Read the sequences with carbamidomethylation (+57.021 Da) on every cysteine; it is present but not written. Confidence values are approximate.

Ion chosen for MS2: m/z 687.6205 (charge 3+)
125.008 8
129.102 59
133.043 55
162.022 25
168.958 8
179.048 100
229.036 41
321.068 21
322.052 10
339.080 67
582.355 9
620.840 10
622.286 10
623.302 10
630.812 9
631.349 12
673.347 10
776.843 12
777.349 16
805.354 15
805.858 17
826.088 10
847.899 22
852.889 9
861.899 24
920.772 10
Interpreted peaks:
- 179.048: y1
- 339.080: y2
- 129.102: b2++
- 776.843: b13++
- 805.354: b14++
- 861.899: b15++
- 321.068: y2-H2O
- 852.889: b15-H2O++
- 133.043: immonium C(cam)
- 777.349: b13++ isotope
- 805.858: b14++ isotope
Best match: KKCTLTQDSQCSDGLCC - 90%
Molecular formula: C78H133N25O32S4 | Precursor error: -1.7 ppm | Explained intensity: 66% | Backbone bonds with an ion: 5 of 16 | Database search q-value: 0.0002 | From protein: Disintegrin and metalloproteinase domain-containing protein 22 (ADAM22, Q9P0K1) | Residues: 475-491 | Measured neutral mass: 2059.840 Da

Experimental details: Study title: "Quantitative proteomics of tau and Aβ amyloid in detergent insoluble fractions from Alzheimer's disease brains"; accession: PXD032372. The sample comes from Homo sapiens. Recorded for this sample: material: frontal cortex; clinical group: Alzheimer's disease. The digestion used Lys-N. Acquisition details: instrument Orbitrap Eclipse, fragmentation HCD.